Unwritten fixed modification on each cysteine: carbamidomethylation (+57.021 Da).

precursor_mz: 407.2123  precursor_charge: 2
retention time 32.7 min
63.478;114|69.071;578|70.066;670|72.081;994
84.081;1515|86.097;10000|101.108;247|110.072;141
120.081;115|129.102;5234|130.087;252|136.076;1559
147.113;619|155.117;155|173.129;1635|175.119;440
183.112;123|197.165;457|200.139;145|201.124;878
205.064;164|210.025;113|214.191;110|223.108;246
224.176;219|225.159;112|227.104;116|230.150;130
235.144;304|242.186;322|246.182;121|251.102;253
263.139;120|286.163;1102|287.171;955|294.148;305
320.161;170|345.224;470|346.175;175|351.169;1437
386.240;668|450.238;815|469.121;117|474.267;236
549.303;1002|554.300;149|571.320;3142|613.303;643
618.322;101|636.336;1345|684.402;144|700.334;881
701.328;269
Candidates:
  ISYVGM[Oxidation]K | high, 99%
Modified residues: oxidation on M6
Precursor mass error: -0.2 ppm
Cleavages seen: 6 of 6
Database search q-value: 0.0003
Protein: Outer membrane protein (PBR_0606, D8DZK0)
Position in protein: 61-67
Species: Segatella baroniae
Precursor neutral mass: 812.410 Da
Peak assignments: y_1 at 147.113, y_2 at 294.148, y_3 at 351.169, y_4 at 450.238, y_5 at 613.303, y_6 at 700.334, b_2 at 201.124, y_1-H2O at 129.102, y_1-NH3 at 130.087, y_2-CH4SO at 230.150, y_3-CH4SO at 287.171, y_4-CH4SO at 386.240, y_5-CH4SO at 549.303, y_6-CH4SO at 636.336, b_2-H2O at 183.112, b_3-H2O at 346.175, a_2 at 173.129, internal GM[Oxidation] at 205.064, internal SY-CO at 223.108, internal YV-CO at 235.144, internal SY at 251.102, internal YV at 263.139, internal YVG at 320.161, immonium V at 72.081, immonium K-NH3 at 84.081, immonium L/I at 86.097, immonium K at 101.108, immonium Y at 136.076

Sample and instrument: The biological material was derived from Segatella baroniae B14. Sample conditions: strain: B14; material: cells; medium: M2-B. Proteolytic enzyme: trypsin. Tandem mass spectra were obtained on Q Exactive HF by means of HCD fragmentation.